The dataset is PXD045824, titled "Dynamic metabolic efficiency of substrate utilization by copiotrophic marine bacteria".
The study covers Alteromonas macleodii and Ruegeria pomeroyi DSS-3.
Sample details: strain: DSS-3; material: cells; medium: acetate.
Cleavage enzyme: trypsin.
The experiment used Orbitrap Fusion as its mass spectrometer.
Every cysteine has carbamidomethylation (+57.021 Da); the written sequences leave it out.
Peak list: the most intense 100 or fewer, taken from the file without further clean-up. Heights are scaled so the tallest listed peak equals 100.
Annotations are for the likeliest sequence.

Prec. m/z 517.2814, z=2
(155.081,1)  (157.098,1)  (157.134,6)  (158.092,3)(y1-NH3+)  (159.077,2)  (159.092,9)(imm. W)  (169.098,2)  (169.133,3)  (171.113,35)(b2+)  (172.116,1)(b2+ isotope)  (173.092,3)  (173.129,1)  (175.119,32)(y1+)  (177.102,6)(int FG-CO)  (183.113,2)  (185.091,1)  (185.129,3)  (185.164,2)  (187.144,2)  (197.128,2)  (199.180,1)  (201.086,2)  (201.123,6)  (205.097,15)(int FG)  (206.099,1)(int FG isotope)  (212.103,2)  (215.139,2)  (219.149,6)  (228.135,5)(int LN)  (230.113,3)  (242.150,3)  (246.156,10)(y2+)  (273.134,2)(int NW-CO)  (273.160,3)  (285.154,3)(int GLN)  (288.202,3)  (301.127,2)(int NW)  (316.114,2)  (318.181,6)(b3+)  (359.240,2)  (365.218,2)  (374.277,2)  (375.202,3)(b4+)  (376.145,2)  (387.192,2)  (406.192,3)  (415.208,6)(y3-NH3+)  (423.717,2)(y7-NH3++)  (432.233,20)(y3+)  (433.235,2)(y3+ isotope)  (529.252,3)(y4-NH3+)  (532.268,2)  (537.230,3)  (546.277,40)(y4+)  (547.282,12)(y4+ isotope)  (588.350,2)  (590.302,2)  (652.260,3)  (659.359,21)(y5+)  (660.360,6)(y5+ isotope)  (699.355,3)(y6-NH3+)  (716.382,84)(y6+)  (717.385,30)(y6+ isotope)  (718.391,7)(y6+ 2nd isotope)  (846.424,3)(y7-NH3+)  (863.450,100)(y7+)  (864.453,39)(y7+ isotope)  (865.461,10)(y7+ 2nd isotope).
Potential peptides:
1. AVFGLNWAR [99%]
Molecular formula: C49H72N14O11
Calculated monoisotopic mass: 1032.5505 Da
Error: -2.2 ppm
Cleavages seen: 7 of 8
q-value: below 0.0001
Protein's organism: Ruegeria pomeroyi
Residues whose order the peaks leave open: A1-V2